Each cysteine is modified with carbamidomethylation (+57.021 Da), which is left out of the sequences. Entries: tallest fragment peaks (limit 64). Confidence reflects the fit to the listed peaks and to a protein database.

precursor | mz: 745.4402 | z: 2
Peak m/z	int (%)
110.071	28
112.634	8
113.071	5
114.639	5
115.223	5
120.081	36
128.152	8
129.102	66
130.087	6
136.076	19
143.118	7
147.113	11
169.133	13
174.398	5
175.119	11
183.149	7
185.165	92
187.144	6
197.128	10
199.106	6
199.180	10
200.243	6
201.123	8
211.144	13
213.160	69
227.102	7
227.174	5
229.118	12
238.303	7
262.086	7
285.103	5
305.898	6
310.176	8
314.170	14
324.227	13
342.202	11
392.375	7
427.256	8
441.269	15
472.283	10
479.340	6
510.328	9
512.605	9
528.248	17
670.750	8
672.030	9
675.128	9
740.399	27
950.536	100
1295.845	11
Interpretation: VLIDVPIIVSMYK (prob. 99%)
Mass error: +2.2 ppm
Backbone bonds with an ion: 7 of 12
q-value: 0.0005
From protein: Importin 9 (Imp9) (Ran-binding protein 9),putative (A0A3Q0KFP7)
Location: 957-969
Precursor neutral mass: 1488.866 Da
Peak labels: y1-H2O (129.102), y1-NH3 (130.087), Imm-Y (136.076), y1 (147.113), internal VP-CO (169.133), internal PI-CO (183.149), a2 (185.165), internal VP (197.128), internal LI-CO (199.180), internal ID-CO (201.123), internal PI (211.144), b2 (213.160), internal LI (227.174), internal ID (229.118), y2 (310.176), internal PII (324.227), internal LID (342.202), b4 (441.269), internal PIIVS (510.328), y4 (528.248), y6 (740.399), y8 (950.536)

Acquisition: organism=Schistosoma mansoni. Recorded for this sample: material: esophageal fragment; time: adult, 45 days after mouse infection. The proteins were cleaved with trypsin.